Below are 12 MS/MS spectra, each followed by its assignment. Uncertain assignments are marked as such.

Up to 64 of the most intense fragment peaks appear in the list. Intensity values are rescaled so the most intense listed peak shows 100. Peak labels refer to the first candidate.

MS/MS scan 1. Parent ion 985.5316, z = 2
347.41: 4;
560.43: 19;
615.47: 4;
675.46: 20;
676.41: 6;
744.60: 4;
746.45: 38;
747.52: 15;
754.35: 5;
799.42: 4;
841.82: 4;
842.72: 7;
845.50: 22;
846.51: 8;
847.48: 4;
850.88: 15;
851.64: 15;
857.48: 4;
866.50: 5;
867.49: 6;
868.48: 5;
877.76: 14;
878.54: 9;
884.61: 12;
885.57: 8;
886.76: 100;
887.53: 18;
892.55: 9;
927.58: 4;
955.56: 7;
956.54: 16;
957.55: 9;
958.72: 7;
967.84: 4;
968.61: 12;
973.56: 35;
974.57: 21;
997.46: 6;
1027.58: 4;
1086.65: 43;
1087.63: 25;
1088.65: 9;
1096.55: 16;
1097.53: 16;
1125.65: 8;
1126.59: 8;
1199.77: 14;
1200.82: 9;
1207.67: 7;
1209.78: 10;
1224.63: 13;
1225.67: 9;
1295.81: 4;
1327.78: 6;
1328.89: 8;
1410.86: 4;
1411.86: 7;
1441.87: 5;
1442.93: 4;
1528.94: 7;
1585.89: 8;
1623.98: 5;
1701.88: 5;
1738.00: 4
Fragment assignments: 347.41 y3, 560.43 y6, 675.46 y7, 746.45 y8, 845.50 y9, 973.56 y10, 1086.65 y11, 1199.77 y12, 1327.78 y13, 1441.87 y14, 1528.94 y15, 1585.89 y16, 850.88 y17++, 886.76 y18++, 884.61 b9, 997.46 b10, 1125.65 b11, 1224.63 b12, 1295.81 b13, 1410.86 b14, 1623.98 b17, 955.56 y10-H2O, 956.54 y10-NH3, 754.35 b8-NH3, 866.50 b9-H2O, 867.49 b9-NH3, 1207.67 b12-NH3, 615.47 a7, 676.41 y7 isotope, 747.52 y8 isotope, 846.51 y9 isotope, 885.57 b9 isotope, 957.55 y10-NH3 isotope, 974.57 y10 isotope, 1087.63 y11 isotope, 1200.82 y12 isotope, 1225.67 b12 isotope, 1442.93 y14 isotope
Candidate: VVAN(deam)GSNQIIQVADGGVLSK
Confidence: 95%
Alternative assignments: nothing close
Cleavages seen: 14 of 19
Measured neutral mass: 1969.049 Da

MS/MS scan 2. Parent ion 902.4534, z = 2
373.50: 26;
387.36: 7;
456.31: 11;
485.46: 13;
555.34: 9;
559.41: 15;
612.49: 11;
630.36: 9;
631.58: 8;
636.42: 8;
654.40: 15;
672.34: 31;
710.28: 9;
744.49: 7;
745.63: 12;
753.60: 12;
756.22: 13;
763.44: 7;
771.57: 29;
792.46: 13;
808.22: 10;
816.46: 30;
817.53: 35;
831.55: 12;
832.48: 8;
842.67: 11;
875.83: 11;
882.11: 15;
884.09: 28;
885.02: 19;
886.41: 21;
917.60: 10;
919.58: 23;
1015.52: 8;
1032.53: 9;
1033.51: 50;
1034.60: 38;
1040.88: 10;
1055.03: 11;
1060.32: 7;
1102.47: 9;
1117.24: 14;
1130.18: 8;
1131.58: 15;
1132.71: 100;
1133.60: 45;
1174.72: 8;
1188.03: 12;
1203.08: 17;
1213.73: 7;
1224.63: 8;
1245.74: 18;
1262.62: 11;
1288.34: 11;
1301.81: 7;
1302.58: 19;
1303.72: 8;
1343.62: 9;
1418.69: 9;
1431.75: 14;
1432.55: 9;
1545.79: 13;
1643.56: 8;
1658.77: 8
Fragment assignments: 373.50 y3, 630.36 y6, 744.49 y7, 831.55 y8, 1033.51 y10, 1132.71 y11, 1302.58 y13, 817.53 y16++, 387.36 b4, 672.34 b7, 771.57 b8, 886.41 b9, 1174.72 b12, 1431.75 b15, 612.49 y6-H2O, 1015.52 y10-H2O, 654.40 b7-H2O, 753.60 b8-H2O, 1343.62 b14-NH3, 559.41 y5 or b6, 1245.74 y12 or b13, 832.48 y8 isotope, 1034.60 y10 isotope, 1133.60 y11 isotope, 1303.72 y13 isotope
Candidate: GITDDGIVDSSNAN(deam)ALIK
Confidence: 95%
Alternative assignments: nothing close
Cleavages seen: 10 of 17
Measured neutral mass: 1802.892 Da

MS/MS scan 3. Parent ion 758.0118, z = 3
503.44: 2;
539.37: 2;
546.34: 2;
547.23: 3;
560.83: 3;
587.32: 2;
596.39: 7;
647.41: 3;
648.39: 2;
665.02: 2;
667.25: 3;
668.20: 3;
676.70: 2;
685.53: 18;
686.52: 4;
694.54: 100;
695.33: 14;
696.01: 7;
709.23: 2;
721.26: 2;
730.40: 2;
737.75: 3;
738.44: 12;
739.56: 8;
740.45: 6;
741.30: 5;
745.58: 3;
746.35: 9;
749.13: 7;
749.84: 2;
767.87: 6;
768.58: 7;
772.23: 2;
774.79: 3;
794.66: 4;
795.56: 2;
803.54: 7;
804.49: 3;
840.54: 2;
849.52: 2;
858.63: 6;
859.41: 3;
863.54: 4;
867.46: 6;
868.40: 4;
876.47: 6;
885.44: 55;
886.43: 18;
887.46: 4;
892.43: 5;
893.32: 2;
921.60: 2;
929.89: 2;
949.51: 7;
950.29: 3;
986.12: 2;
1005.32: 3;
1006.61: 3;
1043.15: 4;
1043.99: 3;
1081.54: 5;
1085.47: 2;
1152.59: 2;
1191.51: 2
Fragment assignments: 547.23 y4, 876.47 y7, 1005.32 y8, 1191.51 y10, 694.54 y12++, 539.37 b4, 667.25 b5, 738.44 b6, 885.44 b7, 1081.54 b9, 1152.59 b10, 685.53 y12-H2O++, 886.43 b7 isotope
Candidate: IDFYQAFPVADENNTN(deam)EQR
Confidence: 40%
Alternative assignments: IDFYQAFPVADEN(deam)NTNEQR [20%]; IDFYQAFPVADENN(deam)TNEQR [20%]; IDFYQAFPVADENNTNEQ(deam)R [15%]
Measured neutral mass: 2271.014 Da

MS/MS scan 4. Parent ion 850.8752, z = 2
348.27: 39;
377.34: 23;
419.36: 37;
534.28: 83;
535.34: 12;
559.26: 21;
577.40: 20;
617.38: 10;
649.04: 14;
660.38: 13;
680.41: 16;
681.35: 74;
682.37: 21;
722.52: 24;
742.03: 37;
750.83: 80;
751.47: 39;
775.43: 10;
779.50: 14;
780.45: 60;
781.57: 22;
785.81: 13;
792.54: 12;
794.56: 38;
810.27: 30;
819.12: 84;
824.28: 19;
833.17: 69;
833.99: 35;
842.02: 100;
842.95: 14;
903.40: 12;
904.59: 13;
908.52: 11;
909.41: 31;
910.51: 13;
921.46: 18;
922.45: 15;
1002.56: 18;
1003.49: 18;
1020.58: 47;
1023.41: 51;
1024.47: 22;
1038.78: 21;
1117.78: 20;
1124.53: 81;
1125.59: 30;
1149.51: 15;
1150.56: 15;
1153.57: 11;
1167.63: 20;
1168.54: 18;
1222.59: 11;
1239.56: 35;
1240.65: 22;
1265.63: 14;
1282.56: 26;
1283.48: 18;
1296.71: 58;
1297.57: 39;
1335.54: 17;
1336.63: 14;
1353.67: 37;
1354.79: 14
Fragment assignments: 348.27 y3, 419.36 y4, 534.28 y5, 681.35 y6, 780.45 y7, 909.41 y8, 1023.41 y9, 1124.53 y10, 1239.56 y11, 1296.71 y12, 649.04 y12++, 722.52 y13++, 750.83 y14++, 794.56 y15++, 577.40 b6, 792.54 b8, 921.46 b9, 1020.58 b10, 1167.63 b11, 1282.56 b12, 1353.67 b13, 1222.59 y11-NH3, 559.26 b6-H2O, 660.38 b7-H2O, 775.43 b8-NH3, 903.40 b9-H2O, 1002.56 b10-H2O, 1149.51 b11-H2O, 1150.56 b11-NH3, 1265.63 b12-NH3, 1335.54 b13-H2O, 377.34 a4, 842.02 parent-H2O++, 535.34 y5 isotope, 682.37 y6 isotope, 781.57 y7 isotope, 910.51 y8 isotope, 1024.47 y9 isotope, 1125.59 y10 isotope, 1168.54 b11 isotope, 1240.65 y11 isotope, 1283.48 b12 isotope, 1297.57 y12 isotope, 1354.79 b13 isotope
Candidate: LSGFGDTNEVM(ox)N(deam)ASNK
Confidence: 95%
Alternative assignments: nothing close
Cleavages seen: 13 of 15
Measured neutral mass: 1699.736 Da

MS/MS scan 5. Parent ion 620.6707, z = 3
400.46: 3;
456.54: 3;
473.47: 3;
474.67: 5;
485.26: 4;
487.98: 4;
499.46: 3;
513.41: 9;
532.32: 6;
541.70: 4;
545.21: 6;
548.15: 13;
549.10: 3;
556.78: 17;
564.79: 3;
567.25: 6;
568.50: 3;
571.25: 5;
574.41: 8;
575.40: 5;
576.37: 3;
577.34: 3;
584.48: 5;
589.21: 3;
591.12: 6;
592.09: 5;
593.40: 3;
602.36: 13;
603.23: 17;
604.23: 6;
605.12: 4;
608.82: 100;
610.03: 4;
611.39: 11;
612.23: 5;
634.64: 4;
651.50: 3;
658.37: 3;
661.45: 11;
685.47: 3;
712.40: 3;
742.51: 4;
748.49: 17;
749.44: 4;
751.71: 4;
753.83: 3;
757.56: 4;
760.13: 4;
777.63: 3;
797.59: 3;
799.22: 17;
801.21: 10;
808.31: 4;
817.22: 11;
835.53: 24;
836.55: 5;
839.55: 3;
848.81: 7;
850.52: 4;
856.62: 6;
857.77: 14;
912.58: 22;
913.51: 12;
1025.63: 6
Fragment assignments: 473.47 y4, 574.41 y5, 661.45 y6, 748.49 y7, 835.53 y8, 532.32 y10++, 571.25 b5, 797.59 b7, 912.58 b8, 1025.63 b9, 513.41 b9++, 556.78 b10++, 801.21 b15++, 857.77 b16++, 548.15 b10-H2O++, 749.44 y7 isotope, 836.55 y8 isotope, 913.51 b8 isotope
Candidate: LN(deam)LNDLLDISSSTNVLK
Confidence: 55%
Alternative assignments: LNLN(deam)DLLDISSSTNVLK [40%]
Measured neutral mass: 1858.990 Da

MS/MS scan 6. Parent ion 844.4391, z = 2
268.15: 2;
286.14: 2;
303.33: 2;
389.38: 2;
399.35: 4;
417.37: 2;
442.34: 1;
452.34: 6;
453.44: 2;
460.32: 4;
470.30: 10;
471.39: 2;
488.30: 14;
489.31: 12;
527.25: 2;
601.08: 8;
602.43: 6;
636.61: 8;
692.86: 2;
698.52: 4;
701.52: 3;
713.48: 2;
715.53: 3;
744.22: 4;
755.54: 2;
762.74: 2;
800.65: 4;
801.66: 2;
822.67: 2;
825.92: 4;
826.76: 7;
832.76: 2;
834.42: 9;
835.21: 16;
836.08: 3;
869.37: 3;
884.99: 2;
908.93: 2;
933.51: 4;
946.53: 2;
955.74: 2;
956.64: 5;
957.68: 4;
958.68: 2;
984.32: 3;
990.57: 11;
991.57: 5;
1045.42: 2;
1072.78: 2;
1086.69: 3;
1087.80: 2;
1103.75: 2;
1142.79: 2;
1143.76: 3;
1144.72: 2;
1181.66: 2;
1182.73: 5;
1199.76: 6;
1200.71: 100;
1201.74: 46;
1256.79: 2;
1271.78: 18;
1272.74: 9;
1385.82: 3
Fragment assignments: 303.33 y3, 489.31 y5, 602.43 y6, 715.53 y7, 933.51 y9, 990.57 y10, 1200.71 y12, 601.08 y12++, 1271.78 y13, 636.61 y13++, 488.30 b5, 755.54 b8, 1199.76 b12, 1256.79 b13, 1385.82 b14, 286.14 b3-H2O, 399.35 b4-H2O, 470.30 b5-H2O, 956.64 b10-NH3, 1181.66 b12-H2O, 389.38 a4, 460.32 a5, 957.68 b10-NH3 isotope, 991.57 y10 isotope, 1201.74 y12 isotope, 1272.74 y13 isotope
Candidate: N(deam)STLAPLGSMLIGEGAR
Confidence: 95%
Alternative assignments: nothing close
Cleavages seen: 9 of 16
Measured neutral mass: 1686.864 Da

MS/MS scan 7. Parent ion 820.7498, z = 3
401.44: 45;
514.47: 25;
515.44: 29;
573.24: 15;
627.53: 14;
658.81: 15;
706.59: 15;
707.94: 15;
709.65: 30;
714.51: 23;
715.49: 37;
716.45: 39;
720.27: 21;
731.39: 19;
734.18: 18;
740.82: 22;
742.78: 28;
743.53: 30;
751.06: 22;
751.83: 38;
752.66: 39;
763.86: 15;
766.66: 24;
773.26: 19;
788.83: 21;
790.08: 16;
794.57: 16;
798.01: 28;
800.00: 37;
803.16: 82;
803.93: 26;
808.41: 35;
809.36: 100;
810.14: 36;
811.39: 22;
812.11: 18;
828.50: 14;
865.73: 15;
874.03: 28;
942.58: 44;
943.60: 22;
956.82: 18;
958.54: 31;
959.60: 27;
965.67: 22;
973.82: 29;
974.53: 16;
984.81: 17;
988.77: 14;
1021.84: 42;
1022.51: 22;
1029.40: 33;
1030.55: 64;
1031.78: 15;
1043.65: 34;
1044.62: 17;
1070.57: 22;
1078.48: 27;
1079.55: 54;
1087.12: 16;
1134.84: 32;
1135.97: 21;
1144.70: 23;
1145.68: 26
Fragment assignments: 401.44 y3, 514.47 y4, 627.53 y5, 714.51 y6, 828.50 y7, 942.58 y8, 1043.65 y9, 716.45 y13++, 751.83 y14++, 808.41 y15++, 865.73 y16++, 731.39 b7, 958.54 b9, 1029.40 b10, 515.44 b10++, 709.65 b14++, 874.03 b17++, 973.82 b19++, 1030.55 b20++, 1087.12 b21++, 573.24 b11++ or y10++, 658.81 b13++ or y12++, 1144.70 y10 or y21++, 943.60 y8 isotope, 1044.62 y9 isotope
Candidate: ATSNDKNNIAN(deam)GDTTNNSLIIIR
Confidence: 80%
Alternative assignments: ATSNDKNNIANGDTTN(deam)NSLIIIR [10%]
Measured neutral mass: 2459.228 Da

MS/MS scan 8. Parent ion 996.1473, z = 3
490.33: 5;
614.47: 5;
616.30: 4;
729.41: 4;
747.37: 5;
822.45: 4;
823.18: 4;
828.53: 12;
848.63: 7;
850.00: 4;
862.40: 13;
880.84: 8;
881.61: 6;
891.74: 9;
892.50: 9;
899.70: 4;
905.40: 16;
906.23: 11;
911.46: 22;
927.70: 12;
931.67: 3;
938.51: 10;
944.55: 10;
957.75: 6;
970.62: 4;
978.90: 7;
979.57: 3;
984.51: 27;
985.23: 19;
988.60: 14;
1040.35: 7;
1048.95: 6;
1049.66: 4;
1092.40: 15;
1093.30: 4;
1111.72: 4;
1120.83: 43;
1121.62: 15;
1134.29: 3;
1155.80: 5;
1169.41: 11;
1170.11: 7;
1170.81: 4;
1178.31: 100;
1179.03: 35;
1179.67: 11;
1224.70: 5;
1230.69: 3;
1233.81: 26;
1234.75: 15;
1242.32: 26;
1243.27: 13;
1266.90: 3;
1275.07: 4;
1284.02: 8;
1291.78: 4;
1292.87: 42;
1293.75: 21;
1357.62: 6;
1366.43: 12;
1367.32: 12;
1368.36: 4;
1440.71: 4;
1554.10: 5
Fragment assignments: 490.33 y5, 988.60 y10, 1230.69 y12, 848.63 y16++, 927.70 y18++, 984.51 y19++, 1120.83 y22++, 1178.31 y23++, 1242.32 y24++, 828.53 y24+++, 1292.87 y25++, 862.40 y25+++, 1366.43 y26++, 911.46 y26+++, 944.55 y27+++, 747.37 b7, 1291.78 b13, 970.62 y10-H2O, 614.47 b6-H2O, 729.41 b7-H2O, 1092.40 y21++ or b21++
Candidate: VGVFTQN(deam)GSQNASGNFFNKPSTNVNASAK
Confidence: 40%
Alternative assignments: VGVFTQNGSQNASGN(deam)FFNKPSTNVNASAK [20%]; VGVFTQNGSQNASGNFFN(deam)KPSTNVNASAK [15%]; VGVFTQNGSQN(deam)ASGNFFNKPSTNVNASAK [5%]; something unlisted [20%]
Measured neutral mass: 2985.420 Da

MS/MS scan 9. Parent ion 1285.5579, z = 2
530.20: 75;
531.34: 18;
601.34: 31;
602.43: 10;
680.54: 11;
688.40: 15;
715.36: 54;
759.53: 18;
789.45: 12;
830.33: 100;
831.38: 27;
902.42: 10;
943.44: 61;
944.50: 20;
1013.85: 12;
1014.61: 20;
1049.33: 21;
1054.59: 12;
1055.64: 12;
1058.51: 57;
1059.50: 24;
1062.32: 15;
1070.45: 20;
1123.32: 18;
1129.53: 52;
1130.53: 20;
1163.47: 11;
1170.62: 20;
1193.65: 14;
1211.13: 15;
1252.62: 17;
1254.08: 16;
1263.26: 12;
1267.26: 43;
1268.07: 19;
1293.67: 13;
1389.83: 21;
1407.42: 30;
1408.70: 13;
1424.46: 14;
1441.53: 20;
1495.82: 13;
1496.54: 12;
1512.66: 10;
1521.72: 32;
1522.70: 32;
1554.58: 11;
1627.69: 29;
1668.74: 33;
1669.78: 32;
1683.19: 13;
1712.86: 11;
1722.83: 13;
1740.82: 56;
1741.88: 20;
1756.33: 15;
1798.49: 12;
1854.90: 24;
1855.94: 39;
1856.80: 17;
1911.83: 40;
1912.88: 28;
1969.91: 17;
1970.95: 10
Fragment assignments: 530.20 y4, 601.34 y5, 715.36 y6, 830.33 y7, 943.44 y8, 1058.51 y9, 1129.53 y10, 1521.72 y13, 1668.74 y14, 1854.90 y16, 1911.83 y17, 1013.85 y18++, 1070.45 y19++, 1170.62 y21++, 902.42 b9, 1163.47 b11, 1441.53 b13, 1512.66 b14, 1627.69 b15, 1740.82 b16, 1855.94 b17, 1969.91 b18, 1722.83 b16-H2O, 688.40 a7, 531.34 y4 isotope, 602.43 y5 isotope, 831.38 y7 isotope, 944.50 y8 isotope, 1059.50 y9 isotope, 1130.53 y10 isotope, 1522.70 y13 isotope, 1669.78 y14 isotope, 1741.88 b16 isotope, 1856.80 b17 isotope, 1912.88 y17 isotope, 1970.95 b18 isotope
Candidate: VMAEIN(deam)GGEFNDYADIDNAPEER
Confidence: 98%
Alternative assignments: nothing close
Cleavages seen: 15 of 22
Measured neutral mass: 2569.101 Da

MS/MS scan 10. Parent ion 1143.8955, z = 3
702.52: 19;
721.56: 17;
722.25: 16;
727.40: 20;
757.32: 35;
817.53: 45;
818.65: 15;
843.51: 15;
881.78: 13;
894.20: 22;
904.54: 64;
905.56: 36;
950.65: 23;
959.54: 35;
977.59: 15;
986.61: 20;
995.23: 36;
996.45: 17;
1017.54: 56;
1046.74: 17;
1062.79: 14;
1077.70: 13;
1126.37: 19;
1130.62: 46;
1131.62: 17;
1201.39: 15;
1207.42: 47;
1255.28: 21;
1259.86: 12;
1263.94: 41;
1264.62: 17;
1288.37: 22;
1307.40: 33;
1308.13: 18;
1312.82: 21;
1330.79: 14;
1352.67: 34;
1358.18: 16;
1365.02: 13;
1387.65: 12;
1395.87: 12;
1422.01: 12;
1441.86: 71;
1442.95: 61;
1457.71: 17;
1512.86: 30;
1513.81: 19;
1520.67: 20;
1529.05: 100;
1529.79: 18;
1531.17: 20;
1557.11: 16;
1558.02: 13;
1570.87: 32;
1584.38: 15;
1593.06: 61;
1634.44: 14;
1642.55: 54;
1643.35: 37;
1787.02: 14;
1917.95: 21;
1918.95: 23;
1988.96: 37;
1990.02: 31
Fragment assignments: 702.52 y7, 817.53 y8, 904.54 y9, 1017.54 y10, 1130.62 y11, 1441.86 y14, 721.56 y14++, 1512.86 y15, 727.40 b8, 1457.71 b15, 1570.87 b16, 843.51 b17++, 1787.02 b18, 894.20 b18++, 1917.95 b19, 959.54 b19++, 1988.96 b20, 995.23 b20++, 1207.42 b24++, 1263.94 b25++, 1307.40 b26++, 1365.02 b27++, 1529.05 b30++, 1593.06 b32++, 1642.55 b33++, 1077.70 y21-H2O++, 950.65 b19-H2O++, 818.65 y8 isotope, 905.56 y9 isotope, 1131.62 y11 isotope, 1442.95 y14 isotope, 1513.81 y15 isotope, 1918.95 b19 isotope, 1990.02 b20 isotope
Candidate: DLAGN(deam)GVVESSNNQAIDTMAPTLIISDDNVGAVK
Confidence: 55%
Alternative assignments: DLAGNGVVESSN(deam)NQAIDTMAPTLIISDDNVGAVK [15%]; DLAGNGVVESSNN(deam)QAIDTMAPTLIISDDNVGAVK [10%]; DLAGNGVVESSNNQ(deam)AIDTMAPTLIISDDNVGAVK [5%]; something unlisted [15%]
Measured neutral mass: 3428.665 Da

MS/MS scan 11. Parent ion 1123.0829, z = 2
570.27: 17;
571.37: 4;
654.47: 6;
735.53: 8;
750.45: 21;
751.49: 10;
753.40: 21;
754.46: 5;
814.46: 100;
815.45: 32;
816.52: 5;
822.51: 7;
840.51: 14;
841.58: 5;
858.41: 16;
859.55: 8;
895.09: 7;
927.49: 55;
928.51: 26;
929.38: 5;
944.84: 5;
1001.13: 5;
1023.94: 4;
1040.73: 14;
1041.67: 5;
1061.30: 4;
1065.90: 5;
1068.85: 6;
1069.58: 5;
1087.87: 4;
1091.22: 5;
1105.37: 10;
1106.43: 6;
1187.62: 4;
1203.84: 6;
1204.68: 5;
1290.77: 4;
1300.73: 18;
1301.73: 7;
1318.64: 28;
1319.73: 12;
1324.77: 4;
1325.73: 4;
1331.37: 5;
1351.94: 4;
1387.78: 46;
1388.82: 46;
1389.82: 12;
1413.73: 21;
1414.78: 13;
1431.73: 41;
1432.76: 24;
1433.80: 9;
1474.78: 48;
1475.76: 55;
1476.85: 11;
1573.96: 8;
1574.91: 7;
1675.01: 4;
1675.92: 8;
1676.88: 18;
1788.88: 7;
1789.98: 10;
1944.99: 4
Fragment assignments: 570.27 y5, 814.46 y7, 927.49 y8, 1040.73 y9, 1290.77 y11, 1387.78 y12, 1474.78 y13, 1573.96 y14, 1675.01 y15, 1788.88 y17, 895.09 y17++, 1001.13 y19++, 858.41 b9, 1318.64 b13, 1431.73 b14, 1675.92 b16, 753.40 b8-H2O, 840.51 b9-H2O, 1187.62 b12-H2O, 1300.73 b13-H2O, 1413.73 b14-H2O, 815.45 y7 isotope, 841.58 b9-H2O isotope, 859.55 b9 isotope, 928.51 y8 isotope, 1041.67 y9 isotope, 1319.73 b13 isotope, 1388.82 y12 isotope, 1414.78 b14-H2O isotope, 1432.76 b14 isotope, 1475.76 y13 isotope, 1574.91 y14 isotope
Candidate: N(deam)EIVGGTVSPSYILPM(ox)PGLQR
Confidence: 90%
Alternative assignments: nothing close
Cleavages seen: 11 of 20
Measured neutral mass: 2244.151 Da

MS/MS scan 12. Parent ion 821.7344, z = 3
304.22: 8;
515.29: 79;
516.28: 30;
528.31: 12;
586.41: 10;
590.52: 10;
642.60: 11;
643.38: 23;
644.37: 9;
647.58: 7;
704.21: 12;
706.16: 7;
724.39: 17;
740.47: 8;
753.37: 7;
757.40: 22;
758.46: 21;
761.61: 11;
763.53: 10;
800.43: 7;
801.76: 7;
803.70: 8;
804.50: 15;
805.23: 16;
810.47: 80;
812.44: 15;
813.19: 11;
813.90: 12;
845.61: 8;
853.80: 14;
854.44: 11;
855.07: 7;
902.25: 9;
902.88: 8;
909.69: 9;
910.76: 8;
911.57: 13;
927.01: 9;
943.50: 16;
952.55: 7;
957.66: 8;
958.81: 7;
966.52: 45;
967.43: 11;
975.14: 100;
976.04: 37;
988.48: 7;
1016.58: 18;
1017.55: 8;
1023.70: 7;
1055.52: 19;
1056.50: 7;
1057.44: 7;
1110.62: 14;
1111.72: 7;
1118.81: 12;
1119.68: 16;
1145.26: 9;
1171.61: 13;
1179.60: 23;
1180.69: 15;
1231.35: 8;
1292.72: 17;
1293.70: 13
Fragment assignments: 304.22 y2, 515.29 y4, 643.38 y5, 757.40 y6, 943.50 y8, 1057.44 y9, 1171.61 y10, 586.41 y10++, 724.39 y12++, 1016.58 b8, 1179.60 b9, 590.52 b9++, 1292.72 b10, 704.21 b11++, 975.14 b16++, 1023.70 b17++, 1145.26 b19++, 740.47 b6-H2O or y6-NH3, 853.80 y14++ or b14++, 516.28 y4 isotope, 644.37 y5 isotope, 1017.55 b8 isotope, 1180.69 b9 isotope, 1293.70 b10 isotope
Candidate: LIDFLREEYINNN(deam)ANQPNER
Confidence: 45%
Alternative assignments: LIDFLREEYINNNAN(deam)QPNER [25%]; LIDFLREEYIN(deam)NNANQPNER [10%]; LIDFLREEYINN(deam)NANQPNER [10%]
Measured neutral mass: 2462.181 Da

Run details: Species in the dataset: Bathymodiolus thermophilus and Bathymodiolus azoricus. Sample conditions: material: gill tissue. Protease used: trypsin. MS2 resolution: low (0.5 m/z tolerance).